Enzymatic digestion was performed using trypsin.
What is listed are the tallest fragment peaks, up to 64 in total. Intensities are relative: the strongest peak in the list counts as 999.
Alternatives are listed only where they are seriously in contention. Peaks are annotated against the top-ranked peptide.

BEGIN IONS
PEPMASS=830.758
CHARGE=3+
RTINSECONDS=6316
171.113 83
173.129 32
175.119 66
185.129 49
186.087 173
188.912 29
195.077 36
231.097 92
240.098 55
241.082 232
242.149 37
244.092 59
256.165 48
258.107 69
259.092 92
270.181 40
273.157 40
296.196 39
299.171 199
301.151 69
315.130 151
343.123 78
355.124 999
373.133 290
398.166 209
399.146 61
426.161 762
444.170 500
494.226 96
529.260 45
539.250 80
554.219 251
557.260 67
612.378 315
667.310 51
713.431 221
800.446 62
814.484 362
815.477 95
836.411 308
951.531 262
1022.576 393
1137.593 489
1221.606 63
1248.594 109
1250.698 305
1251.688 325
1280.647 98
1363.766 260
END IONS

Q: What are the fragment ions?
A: 175.119 [y1]; 612.378 [y5]; 713.431 [y6]; 814.484 [y7]; 951.531 [y8]; 1022.576 [y9]; 1137.593 [y10]; 1250.698 [y11]; 1363.766 [y12]; 259.092 [b2]; 373.133 [b3]; 444.170 [b4]; 557.260 [b5]; 241.082 [b2-H2O]; 355.124 [b3-H2O]; 426.161 [b4-H2O]; 539.250 [b5-H2O]; 667.310 [b6-H2O]; 231.097 [a2]; 529.260 [a5]; 185.129 [internal AI]; 186.087 [internal NA]; 240.098 [internal QE-H2O]; 242.149 [internal IQ]; 244.092 [internal EN]; 258.107 [internal QE]; 299.171 [internal NAI]; 315.130 [internal ENA]

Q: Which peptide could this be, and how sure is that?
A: EENAIQQENAIIDAHTTPLINR
Posterior probability: 99%

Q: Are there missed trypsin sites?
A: None.

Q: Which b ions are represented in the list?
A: b2, b3, b4 and b5.

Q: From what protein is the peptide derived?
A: Lipoprotein (B0X41_05840, A0AB36KCX2, Helicobacter pylori), residues 60 to 81; the same sequence is also encoded elsewhere (other genes: 3).

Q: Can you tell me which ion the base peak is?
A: Ion: b3-H2O. m/z: 355.124. Corresponds to the first 3 residues (EEN), charge 1+ after loss of water.